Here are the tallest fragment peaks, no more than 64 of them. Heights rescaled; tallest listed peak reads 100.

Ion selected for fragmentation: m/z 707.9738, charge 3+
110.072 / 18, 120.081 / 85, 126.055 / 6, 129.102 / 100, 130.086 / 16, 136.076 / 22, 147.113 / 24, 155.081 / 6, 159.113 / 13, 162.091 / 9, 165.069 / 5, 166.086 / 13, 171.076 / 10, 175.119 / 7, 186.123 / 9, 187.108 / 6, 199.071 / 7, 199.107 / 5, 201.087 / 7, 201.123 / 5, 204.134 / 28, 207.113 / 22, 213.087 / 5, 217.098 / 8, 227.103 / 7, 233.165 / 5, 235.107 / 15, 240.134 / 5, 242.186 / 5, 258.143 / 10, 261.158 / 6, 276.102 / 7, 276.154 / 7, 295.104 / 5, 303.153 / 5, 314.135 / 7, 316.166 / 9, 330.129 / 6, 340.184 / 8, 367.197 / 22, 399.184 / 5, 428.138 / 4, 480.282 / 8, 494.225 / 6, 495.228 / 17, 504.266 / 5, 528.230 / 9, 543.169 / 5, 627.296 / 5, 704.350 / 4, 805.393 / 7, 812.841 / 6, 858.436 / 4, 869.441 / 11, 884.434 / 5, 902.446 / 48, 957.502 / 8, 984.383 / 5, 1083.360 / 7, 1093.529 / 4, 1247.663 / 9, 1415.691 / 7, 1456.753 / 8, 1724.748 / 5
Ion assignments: y1-H2O at 129.10; immonium F at 120.08; y2 at 204.13; y1 at 147.11; a2 at 207.11; y3 at 367.20; immonium Y at 136.08; immonium H at 110.07; y1-NH3 at 130.09; b2 at 235.11; y7 at 869.44; b3-H2O at 316.17; y2-H2O at 186.12; y4 at 480.28; b2-H2O at 217.10; internal PEL at 340.18; internal PE at 227.10; y2-NH3 at 187.11; internal PE-CO at 199.11; y14-CH4SO at 1724.75; y9 at 1093.53
Leading candidate: FSVMQEC(+57.02)M(+15.99)SHYPELYGK, probability 0.50; FSVM(+15.99)QEC(+57.02)MSHYPELYGK, probability 0.40

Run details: Species in the dataset: Spodoptera frugiperda and Trichoplusia ni. Digestion of the proteins employed trypsin. Multiply charged fragments may be listed at their singly charged m/z, since the data were charge-deconvoluted.